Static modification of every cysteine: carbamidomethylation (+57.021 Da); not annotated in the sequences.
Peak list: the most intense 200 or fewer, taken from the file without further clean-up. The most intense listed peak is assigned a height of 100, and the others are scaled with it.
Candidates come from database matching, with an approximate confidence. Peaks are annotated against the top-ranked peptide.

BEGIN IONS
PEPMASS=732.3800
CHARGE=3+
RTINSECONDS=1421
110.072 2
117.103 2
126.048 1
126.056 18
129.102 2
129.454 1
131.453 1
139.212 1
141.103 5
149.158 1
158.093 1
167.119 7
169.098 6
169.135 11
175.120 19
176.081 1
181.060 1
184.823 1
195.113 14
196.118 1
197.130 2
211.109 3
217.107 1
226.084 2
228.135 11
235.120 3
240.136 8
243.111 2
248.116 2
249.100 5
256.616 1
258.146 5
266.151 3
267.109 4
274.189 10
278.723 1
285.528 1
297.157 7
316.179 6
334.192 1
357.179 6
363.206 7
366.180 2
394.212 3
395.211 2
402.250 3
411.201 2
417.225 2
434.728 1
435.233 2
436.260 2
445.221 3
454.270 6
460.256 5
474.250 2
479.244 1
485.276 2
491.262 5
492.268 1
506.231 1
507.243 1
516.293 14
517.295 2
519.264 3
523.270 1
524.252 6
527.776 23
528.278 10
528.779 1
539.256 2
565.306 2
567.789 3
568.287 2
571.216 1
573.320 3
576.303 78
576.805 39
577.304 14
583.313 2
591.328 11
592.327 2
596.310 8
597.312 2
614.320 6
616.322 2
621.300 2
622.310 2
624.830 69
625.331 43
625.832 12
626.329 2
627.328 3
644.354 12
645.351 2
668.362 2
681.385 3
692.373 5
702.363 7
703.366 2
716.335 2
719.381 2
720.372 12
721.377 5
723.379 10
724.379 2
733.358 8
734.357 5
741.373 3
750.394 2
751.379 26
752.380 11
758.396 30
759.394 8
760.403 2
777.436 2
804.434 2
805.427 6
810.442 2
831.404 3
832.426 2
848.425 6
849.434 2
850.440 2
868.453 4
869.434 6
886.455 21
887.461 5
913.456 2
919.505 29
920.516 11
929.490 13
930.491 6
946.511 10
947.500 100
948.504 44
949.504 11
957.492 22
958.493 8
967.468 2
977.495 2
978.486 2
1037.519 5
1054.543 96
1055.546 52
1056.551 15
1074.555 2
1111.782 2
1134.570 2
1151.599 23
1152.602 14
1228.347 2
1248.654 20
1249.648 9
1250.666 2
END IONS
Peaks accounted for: 110.072 is imm. H; 141.103 is int PA-CO; 158.093 is y1-NH3+; 167.119 is int PP-CO; 169.098 is int PA; 169.135 is int PV-CO; 175.120 is y1+; 195.113 is int PP; 196.118 is int PP 13C; 197.130 is int PV; 211.109 is b2-NH3+; 228.135 is b2+; 235.120 is int HP; 240.136 is int EK-H2O; 243.111 is int QN; 258.146 is int EK; 266.151 is int PPA; 267.109 is int Q(+0.98)H; 274.189 is y2+; 297.157 is int PAQ; 334.192 is int HPV; 357.179 is b3+; 363.206 is int PPPA; 394.212 is int PPAQ; 402.250 is y3+; 411.201 is int PAQN; 474.250 is b8++; 479.244 is y8++; 485.276 is b4+; 491.262 is int PPPAQ; 492.268 is int PPPAQ 13C; 516.293 is y4+; 517.295 is y4+ 13C; 519.264 is y9-NH3++; 524.252 is int EKQ(+0.98)H; 527.776 is y9++; 528.278 is y9++ 13C; 528.779 is y9++ 13C2; 567.789 is y10-NH3++; 568.287 is y10-NH3++ 13C; 576.303 is y10++; 576.805 is y10++ 13C; 577.304 is y10++ 13C2; 596.310 is b5-H2O+; 597.312 is b5-H2O+ 13C; 614.320 is b5+; 616.322 is y11-NH3++; 624.830 is y11++; 625.331 is y11++ 13C; 625.832 is y11++ 13C2; 626.329 is y11++ 13C3; 627.328 is y5-NH3+; 644.354 is y5+; 719.381 is b13++; 723.379 is a6+; 724.379 is a6+ 13C; 741.373 is y6-NH3+; 751.379 is b6+; 752.380 is b6+ 13C; 758.396 is y6+; 759.394 is y6+ 13C; 760.403 is y6+ 13C2; 831.404 is b7-NH3+; 848.425 is b7+; 849.434 is b7+ 13C; 850.440 is b7+ 13C2; 869.434 is y7-NH3+; 886.455 is y7+; 887.461 is y7+ 13C; 919.505 is a8+; 920.516 is a8+ 13C; 929.490 is b8-H2O+; 930.491 is b8-H2O+ 13C; 947.500 is b8+; 948.504 is b8+ 13C; 949.504 is b8+ 13C2; 957.492 is y8+; 958.493 is y8+ 13C; 1037.519 is y9-NH3+; 1054.543 is y9+; 1055.546 is y9+ 13C; 1056.551 is y9+ 13C2; 1134.570 is y10-NH3+; 1151.599 is y10+; 1152.602 is y10+ 13C; 1248.654 is y11+; 1249.648 is y11+ 13C
Likeliest peptide: VQEKQ(+0.98)HPVPPPAQNQNQVR
Est. probability: 90%
Precursor error: -2.8 ppm | Backbone bonds with an ion: 17 of 18 | Taxon: Homo sapiens

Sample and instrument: The sample was obtained from Homo sapiens. enzyme=trypsin. For these spectra the fragmentation method was HCD.